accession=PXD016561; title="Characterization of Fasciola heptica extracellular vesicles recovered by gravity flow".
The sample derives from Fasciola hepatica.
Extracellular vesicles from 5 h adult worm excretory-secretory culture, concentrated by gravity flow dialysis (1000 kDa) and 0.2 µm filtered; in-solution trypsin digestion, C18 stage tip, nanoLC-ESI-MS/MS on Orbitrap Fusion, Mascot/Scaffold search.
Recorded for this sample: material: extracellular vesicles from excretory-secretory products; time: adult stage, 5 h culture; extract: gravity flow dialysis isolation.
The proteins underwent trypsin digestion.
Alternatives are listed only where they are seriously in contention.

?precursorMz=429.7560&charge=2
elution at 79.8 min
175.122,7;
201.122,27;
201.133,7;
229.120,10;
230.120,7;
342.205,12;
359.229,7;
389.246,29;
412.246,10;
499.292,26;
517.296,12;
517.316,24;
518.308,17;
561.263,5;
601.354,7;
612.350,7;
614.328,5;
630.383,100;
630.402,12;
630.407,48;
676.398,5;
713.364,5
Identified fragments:
175.122	y_1
389.246	y_3
517.316	y_4
630.402	y_5
229.120	b_2
342.205	b_3
499.292	y_4-H2O
201.122	a_2
Candidate peptides:
* DLLQTLR: 0.65
* DIIQTIR: 0.15
Leucine and isoleucine cannot be told apart here.
Neutral mass: 857.497 Da